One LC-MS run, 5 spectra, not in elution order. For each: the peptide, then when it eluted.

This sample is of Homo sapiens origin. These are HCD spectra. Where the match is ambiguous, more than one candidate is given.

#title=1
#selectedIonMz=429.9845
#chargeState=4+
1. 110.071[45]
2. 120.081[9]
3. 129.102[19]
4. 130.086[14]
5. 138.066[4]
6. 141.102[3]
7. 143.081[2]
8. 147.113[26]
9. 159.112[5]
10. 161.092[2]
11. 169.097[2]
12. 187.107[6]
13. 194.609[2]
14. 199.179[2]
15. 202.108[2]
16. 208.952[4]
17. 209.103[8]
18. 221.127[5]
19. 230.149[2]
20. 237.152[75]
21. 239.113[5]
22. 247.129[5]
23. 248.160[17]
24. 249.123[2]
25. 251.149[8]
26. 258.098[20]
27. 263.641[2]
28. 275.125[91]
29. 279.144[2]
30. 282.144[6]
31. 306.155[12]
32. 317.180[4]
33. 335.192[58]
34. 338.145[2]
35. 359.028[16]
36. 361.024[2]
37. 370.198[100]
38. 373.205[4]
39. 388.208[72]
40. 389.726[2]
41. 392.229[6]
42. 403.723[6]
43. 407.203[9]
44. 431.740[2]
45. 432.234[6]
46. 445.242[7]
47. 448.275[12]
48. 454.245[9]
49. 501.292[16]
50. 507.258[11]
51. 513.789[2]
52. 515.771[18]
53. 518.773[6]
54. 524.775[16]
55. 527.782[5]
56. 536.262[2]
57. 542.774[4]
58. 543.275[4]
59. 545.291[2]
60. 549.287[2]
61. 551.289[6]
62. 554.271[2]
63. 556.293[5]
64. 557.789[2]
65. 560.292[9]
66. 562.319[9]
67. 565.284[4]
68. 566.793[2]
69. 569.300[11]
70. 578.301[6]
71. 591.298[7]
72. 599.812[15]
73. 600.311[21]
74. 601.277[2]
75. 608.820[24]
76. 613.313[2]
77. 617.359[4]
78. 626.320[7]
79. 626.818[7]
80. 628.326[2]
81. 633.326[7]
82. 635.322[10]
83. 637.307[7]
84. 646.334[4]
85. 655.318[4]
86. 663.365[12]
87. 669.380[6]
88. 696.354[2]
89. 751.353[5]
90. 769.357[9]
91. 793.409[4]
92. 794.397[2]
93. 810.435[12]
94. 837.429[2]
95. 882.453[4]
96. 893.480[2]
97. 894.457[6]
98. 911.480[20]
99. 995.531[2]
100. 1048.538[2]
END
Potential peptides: {"HHLIPAHTFTNISTK": "very high, 99%"}
Fragment ions: 110.07 is H immonium | 120.08 is F immonium | 129.10 is y1-H2O | 130.09 is y1-NH3 | 138.07 is b2 2+ | 141.10 is int(PA-CO) | 147.11 is y1 | 169.10 is int(PA) | 194.61 is b3 2+ | 209.10 is int(AH) | 221.13 is int(TF-CO) | 230.15 is y2-H2O | 239.11 is int(HT) | 247.13 is a2 | 248.16 is y2 | 249.12 is int(TF) | 251.15 is b4 2+ | 275.13 is b2 | 306.16 is int(PAH) | 317.18 is y3-H2O | 335.19 is y3 | 370.20 is b3-H2O | 388.21 is b3 | 403.72 is b7 2+ | 407.20 is int(PAHT) | 445.24 is b8-H2O 2+ | 448.28 is y4 | 454.25 is b8 2+ | 501.29 is b4 | 515.77 is y9-H2O 2+ | 518.77 is b9-H2O 2+ | 524.78 is y9 2+ | 527.78 is b9 2+ | 545.29 is y5-NH3 | 551.29 is y10-H2O 2+ | 554.27 is int(PAHTF) | 560.29 is y10 2+ | 562.32 is y5 | 569.30 is b10-H2O 2+ | 578.30 is b10 2+ | 599.81 is y11-H2O 2+ | 600.31 is y11-NH3 2+ | 608.82 is y11 2+ | 626.32 is b11-H2O 2+ | 626.82 is b11-NH3 2+ | 635.32 is b11 2+ | 646.33 is y6-NH3 | 655.32 is int(PAHTFT) | 663.37 is y6 | 669.38 is b6 | 793.41 is y7-NH3 | 810.44 is y7 | 893.48 is y8-H2O | 894.46 is y8-NH3 | 911.48 is y8 | 1048.54 is y9
Elution time: 31.7 minutes

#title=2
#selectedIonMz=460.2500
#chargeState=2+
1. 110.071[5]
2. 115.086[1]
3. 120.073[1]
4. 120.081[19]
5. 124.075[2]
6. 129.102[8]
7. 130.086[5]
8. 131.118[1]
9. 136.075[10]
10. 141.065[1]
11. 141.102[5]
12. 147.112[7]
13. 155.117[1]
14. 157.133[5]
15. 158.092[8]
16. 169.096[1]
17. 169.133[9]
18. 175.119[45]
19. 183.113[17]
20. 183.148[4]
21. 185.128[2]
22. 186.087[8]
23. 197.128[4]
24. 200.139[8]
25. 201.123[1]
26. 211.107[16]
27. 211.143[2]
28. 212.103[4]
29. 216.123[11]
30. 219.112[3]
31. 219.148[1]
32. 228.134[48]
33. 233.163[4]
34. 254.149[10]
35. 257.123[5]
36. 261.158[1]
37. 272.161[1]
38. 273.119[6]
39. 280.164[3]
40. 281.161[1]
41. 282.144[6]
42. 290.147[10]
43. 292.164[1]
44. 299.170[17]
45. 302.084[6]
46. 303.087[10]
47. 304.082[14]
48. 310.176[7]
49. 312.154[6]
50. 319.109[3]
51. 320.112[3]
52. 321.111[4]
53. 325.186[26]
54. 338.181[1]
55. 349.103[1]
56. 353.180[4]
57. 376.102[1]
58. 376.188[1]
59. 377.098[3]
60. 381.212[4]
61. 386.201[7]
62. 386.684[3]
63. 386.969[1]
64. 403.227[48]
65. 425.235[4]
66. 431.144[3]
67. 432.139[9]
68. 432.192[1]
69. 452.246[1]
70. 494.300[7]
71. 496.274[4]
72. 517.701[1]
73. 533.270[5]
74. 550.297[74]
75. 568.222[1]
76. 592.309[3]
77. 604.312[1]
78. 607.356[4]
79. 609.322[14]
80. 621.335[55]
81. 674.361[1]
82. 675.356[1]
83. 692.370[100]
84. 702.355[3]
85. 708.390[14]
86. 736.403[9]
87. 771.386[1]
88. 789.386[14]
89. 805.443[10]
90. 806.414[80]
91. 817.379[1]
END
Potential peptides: {"INAAFLDR": "high, 90%"}
Fragment ions: 120.08 is F immonium | 158.09 is y1-NH3 | 175.12 is y1 | 186.09 is int(NA) | 200.14 is a2 | 211.11 is b2-NH3 | 219.11 is int(AF) | 228.13 is b2 | 233.16 is int(FL-CO) | 257.12 is int(NAA) | 261.16 is int(FL) | 273.12 is y2-NH3 | 281.16 is b3-H2O | 282.14 is b3-NH3 | 290.15 is y2 | 299.17 is b3 | 353.18 is b4-NH3 | 376.19 is int(FLD) | 386.20 is y3-NH3 | 403.23 is y3 | 533.27 is y4-NH3 | 550.30 is y4 | 604.31 is y5-NH3 | 621.34 is y5 | 674.36 is y6-H2O | 692.37 is y6 | 789.39 is y7-NH3 | 806.41 is y7
Elution time: 36.2 minutes

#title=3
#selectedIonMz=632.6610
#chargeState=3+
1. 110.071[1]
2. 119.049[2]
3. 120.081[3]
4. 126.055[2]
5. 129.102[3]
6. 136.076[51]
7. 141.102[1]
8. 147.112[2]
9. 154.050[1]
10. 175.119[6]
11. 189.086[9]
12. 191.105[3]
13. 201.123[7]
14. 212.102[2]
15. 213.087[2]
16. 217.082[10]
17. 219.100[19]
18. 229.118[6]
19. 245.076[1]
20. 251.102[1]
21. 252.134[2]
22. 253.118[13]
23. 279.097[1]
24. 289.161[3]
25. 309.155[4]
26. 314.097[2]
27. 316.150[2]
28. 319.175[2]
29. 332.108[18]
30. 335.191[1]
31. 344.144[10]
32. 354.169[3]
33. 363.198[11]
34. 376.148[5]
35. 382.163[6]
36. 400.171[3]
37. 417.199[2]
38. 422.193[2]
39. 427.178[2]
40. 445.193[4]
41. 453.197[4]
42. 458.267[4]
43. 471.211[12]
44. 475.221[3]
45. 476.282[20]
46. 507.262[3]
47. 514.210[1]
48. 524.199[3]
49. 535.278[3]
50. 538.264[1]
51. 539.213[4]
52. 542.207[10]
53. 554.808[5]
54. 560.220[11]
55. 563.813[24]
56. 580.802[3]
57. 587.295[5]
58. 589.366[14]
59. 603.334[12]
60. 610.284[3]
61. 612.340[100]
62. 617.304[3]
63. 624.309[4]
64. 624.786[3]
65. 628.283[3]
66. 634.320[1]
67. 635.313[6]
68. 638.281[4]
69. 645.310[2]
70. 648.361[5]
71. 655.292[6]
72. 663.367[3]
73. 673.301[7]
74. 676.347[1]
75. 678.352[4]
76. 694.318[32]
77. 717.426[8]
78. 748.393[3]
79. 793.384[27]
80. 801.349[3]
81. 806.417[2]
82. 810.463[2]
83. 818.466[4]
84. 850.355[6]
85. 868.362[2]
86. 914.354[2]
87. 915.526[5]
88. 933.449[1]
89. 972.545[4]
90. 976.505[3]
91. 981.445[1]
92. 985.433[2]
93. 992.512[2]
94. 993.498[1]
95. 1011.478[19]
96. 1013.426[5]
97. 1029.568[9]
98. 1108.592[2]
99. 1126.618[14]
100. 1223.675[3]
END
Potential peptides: {"SEDLDLPPGGPTQIISTR": "very high, 99%"}
Fragment ions: 175.12 is y1 | 189.09 is a2 | 201.12 is int(IS) | 212.10 is int(PGG) | 217.08 is b2 | 229.12 is int(DL) | 245.08 is int(ED) | 252.13 is int(PPG) | 309.16 is int(PPGG) | 314.10 is b3-H2O | 332.11 is b3 | 344.14 is int(DLD) | 363.20 is y3 | 417.20 is a4 | 427.18 is b4-H2O | 445.19 is b4 | 458.27 is y8 2+ | 476.28 is y4 | 538.26 is int(PGGPTQ) | 542.21 is b5-H2O | 554.81 is y11-H2O 2+ | 560.22 is b5 | 563.81 is y11 2+ | 589.37 is y5 | 603.33 is y12-H2O 2+ | 612.34 is y12 2+ | 645.31 is a6 | 655.29 is b6-H2O | 673.30 is b6 | 717.43 is y6 | 818.47 is y7 | 915.53 is y8 | 972.55 is y9 | 981.45 is b10 | 1029.57 is y10 | 1126.62 is y11 | 1223.68 is y12
Elution time: 42.5 minutes

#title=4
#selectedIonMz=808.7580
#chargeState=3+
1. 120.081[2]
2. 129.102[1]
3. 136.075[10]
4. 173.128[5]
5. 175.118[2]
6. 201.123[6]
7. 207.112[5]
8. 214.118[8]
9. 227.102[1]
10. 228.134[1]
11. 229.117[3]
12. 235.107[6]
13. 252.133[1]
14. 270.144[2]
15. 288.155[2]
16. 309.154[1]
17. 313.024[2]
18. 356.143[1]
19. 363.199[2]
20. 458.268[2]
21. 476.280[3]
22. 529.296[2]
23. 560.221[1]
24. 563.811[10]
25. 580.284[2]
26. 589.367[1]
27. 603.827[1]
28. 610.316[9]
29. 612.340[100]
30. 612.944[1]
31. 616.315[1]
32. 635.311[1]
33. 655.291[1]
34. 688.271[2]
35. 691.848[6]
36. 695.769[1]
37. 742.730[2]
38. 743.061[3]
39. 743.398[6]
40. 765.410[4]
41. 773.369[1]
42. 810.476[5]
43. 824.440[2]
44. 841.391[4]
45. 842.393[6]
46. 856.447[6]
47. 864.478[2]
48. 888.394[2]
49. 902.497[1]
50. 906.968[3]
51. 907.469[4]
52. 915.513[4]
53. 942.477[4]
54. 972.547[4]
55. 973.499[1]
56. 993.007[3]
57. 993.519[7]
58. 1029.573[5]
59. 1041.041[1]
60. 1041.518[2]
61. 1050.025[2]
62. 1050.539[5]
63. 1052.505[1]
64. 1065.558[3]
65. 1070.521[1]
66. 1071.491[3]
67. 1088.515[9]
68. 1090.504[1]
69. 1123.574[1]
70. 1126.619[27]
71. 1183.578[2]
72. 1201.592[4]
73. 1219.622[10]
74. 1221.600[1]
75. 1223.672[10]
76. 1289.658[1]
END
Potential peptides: {"SLSLQSEDLDLPPGGPTQIISTR": "very high, 99%"}
Fragment ions: 173.13 is a2 | 175.12 is y1 | 201.12 is b2 | 229.12 is int(DL) | 252.13 is int(PPG) | 270.14 is b3-H2O | 288.16 is b3 | 309.15 is int(PPGG) | 363.20 is y3 | 458.27 is y8 2+ | 476.28 is y4 | 529.30 is b5 | 563.81 is y11 2+ | 589.37 is y5 | 603.83 is y12-NH3 2+ | 612.34 is y12 2+ | 842.39 is b8-H2O | 972.55 is y9 | 1029.57 is y10 | 1071.49 is b10-NH3 | 1088.52 is b10 | 1126.62 is y11 | 1183.58 is b11-H2O | 1201.59 is b11 | 1223.67 is y12
Elution time: 47.1 minutes

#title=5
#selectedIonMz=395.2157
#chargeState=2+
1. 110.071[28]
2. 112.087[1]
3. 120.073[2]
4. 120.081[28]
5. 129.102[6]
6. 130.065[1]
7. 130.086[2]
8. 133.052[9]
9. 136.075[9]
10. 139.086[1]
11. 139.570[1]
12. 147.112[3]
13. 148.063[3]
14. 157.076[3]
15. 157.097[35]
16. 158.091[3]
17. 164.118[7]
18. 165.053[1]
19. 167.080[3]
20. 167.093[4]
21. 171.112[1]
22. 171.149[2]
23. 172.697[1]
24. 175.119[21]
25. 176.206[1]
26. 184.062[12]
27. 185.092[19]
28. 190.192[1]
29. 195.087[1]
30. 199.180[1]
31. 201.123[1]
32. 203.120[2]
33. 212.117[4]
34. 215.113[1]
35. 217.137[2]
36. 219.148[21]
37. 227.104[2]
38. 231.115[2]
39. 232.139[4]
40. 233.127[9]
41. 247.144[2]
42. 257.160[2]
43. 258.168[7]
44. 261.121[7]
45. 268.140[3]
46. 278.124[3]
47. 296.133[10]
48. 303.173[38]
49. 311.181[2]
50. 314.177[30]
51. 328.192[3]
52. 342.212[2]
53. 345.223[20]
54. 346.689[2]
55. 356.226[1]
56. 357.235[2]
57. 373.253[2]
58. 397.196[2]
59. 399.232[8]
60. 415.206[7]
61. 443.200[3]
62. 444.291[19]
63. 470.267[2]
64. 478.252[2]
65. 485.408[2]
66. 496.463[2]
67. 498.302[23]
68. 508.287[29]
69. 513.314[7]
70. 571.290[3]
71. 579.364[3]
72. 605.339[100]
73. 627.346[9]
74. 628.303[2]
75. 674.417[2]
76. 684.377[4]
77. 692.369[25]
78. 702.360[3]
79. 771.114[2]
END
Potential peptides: {"PSPYLGR": "very high, 99%"}
Fragment ions: 112.09 is R-NH3 immonium | 136.08 is Y immonium | 157.10 is a2 | 158.09 is y1-NH3 | 167.08 is b2-H2O | 171.11 is int(LG) | 175.12 is y1 | 185.09 is b2 | 215.11 is y2-NH3 | 232.14 is y2 | 233.13 is int(PY-CO) | 261.12 is int(PY) | 303.17 is y5 2+ | 345.22 is y3 | 346.69 is y6 2+ | 508.29 is y4 | 605.34 is y5 | 692.37 is y6
Elution time: 32.7 minutes